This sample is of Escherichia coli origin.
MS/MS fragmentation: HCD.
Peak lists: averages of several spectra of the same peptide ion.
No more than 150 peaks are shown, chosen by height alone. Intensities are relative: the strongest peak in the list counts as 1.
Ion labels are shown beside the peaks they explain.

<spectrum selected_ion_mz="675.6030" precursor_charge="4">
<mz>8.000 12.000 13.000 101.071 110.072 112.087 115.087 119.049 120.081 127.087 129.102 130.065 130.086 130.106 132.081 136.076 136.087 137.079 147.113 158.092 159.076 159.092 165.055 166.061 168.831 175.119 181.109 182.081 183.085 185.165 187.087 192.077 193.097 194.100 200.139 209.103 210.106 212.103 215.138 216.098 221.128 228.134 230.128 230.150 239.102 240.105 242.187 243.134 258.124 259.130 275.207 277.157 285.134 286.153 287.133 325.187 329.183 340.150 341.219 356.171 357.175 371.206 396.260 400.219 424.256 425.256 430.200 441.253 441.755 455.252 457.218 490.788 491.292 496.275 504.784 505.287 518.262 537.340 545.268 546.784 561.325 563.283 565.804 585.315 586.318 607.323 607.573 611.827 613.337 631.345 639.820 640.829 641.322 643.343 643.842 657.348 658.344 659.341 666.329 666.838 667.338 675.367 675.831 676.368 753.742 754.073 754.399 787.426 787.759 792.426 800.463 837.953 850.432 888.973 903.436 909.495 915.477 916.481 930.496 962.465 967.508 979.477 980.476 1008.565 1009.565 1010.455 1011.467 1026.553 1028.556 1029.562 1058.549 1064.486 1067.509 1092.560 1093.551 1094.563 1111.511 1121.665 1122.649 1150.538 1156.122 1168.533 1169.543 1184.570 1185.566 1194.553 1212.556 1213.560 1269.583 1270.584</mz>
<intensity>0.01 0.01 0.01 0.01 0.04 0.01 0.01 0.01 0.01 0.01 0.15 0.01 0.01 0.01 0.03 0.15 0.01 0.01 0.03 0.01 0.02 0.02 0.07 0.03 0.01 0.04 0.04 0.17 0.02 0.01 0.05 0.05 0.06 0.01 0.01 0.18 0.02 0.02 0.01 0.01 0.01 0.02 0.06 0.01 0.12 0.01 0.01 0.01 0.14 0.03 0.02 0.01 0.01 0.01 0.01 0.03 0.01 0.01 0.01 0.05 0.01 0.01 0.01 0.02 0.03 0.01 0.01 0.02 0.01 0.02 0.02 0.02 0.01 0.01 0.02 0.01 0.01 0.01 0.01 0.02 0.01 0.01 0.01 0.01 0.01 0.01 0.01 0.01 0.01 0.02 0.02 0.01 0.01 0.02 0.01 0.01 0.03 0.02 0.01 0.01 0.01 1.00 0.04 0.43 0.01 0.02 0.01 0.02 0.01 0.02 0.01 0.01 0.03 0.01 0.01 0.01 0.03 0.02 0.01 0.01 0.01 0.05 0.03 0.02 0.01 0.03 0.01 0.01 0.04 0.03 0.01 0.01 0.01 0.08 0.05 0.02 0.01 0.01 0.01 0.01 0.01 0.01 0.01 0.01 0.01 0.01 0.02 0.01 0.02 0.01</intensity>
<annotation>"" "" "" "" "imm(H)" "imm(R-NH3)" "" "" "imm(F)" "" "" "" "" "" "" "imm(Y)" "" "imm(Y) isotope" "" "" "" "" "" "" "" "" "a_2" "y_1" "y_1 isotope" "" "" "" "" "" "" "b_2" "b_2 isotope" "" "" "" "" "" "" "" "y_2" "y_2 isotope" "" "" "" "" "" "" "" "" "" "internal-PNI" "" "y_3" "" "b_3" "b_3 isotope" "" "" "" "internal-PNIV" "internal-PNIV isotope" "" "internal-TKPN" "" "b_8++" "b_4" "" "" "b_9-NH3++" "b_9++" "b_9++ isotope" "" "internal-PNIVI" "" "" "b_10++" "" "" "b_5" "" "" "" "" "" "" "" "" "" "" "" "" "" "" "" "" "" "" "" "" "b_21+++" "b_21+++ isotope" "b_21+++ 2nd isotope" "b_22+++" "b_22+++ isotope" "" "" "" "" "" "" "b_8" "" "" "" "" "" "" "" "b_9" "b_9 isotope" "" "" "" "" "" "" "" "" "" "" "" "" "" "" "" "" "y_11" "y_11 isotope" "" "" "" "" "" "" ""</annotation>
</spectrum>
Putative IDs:
* AHFTKPNIVIKPNANSRPTGDTTGY (confidence 99%)
Mods: none; Calculated monoisotopic mass: 2698.3827 Da